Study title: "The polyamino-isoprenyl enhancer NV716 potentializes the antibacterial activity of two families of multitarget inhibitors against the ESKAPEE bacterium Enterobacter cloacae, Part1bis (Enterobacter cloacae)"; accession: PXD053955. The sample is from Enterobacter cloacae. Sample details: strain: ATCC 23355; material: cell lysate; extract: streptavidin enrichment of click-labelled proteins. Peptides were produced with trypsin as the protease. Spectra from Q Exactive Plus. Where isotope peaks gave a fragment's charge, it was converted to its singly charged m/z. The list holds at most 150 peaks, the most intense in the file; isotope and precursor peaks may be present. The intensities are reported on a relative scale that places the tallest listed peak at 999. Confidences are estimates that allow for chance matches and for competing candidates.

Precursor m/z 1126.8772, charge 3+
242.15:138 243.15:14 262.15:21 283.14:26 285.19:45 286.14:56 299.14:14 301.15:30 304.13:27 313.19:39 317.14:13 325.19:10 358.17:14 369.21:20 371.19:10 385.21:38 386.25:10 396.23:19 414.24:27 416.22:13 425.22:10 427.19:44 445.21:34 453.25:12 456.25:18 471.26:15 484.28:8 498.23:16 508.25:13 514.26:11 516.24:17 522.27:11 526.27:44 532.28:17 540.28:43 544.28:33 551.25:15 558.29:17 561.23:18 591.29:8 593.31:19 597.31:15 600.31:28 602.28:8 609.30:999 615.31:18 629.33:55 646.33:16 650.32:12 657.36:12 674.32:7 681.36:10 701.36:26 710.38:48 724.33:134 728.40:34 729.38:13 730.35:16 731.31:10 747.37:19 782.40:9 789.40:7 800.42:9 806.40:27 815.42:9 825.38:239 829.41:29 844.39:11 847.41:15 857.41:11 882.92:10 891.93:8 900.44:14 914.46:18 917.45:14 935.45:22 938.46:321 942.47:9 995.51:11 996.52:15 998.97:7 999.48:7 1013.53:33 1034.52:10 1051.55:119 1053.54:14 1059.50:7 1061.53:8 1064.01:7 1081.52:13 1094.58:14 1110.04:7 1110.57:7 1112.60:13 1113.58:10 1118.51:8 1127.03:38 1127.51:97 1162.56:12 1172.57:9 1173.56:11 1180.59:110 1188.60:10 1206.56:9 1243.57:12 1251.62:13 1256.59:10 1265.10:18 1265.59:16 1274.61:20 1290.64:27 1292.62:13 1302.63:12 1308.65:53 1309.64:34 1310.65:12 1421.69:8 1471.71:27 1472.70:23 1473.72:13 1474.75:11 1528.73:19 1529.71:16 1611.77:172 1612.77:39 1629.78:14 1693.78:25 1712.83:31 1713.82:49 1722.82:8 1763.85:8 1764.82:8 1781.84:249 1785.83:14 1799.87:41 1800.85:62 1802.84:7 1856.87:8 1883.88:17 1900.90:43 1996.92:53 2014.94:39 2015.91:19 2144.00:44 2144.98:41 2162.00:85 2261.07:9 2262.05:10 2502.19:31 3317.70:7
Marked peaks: no assignments
Top candidate: no peptide assigned
Observed mass: 3377.610 Da